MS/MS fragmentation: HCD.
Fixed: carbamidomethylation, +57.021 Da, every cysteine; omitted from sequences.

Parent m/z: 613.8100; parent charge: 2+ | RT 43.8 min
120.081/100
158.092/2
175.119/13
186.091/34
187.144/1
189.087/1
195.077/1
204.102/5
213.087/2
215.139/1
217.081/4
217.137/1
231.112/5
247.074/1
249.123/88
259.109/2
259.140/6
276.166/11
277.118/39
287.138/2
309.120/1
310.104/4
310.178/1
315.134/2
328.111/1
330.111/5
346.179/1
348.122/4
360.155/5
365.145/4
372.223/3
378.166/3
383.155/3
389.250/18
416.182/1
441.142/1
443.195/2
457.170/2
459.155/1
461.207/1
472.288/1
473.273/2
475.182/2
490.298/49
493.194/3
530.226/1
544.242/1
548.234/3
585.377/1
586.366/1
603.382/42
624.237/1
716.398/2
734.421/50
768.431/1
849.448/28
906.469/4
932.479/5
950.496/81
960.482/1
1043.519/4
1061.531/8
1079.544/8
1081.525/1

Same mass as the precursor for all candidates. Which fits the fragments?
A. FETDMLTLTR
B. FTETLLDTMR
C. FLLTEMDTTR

Choose A, FETDMLTLTR. Matches among the b and y ions: 13 for A, 5 for B and 3 for C.

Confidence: very strong
Identified fragments:
F immonium	120.08
y(1)-NH3	158.09
y(1)	175.12
LT-CO internal	187.14
TD-CO internal	189.09
LT internal	215.14
TD internal	217.08
DM internal	247.07
a(2)	249.12
b(2)-H2O	259.11
y(2)-NH3	259.14
y(2)	276.17
b(2)	277.12
TDM-H2O internal	330.11
MLT internal	346.18
TDM internal	348.12
b(3)-H2O	360.16
y(3)-NH3	372.22
b(3)	378.17
y(3)	389.25
TDML internal	461.21
y(4)-H2O	472.29
y(4)-NH3	473.27
b(4)-H2O	475.18
y(4)	490.30
b(4)	493.19
y(5)-H2O	585.38
y(5)	603.38
b(5)	624.24
y(6)	734.42
y(7)	849.45
y(8)-H2O	932.48
y(8)	950.50
y(9)-H2O	1061.53
y(9)	1079.54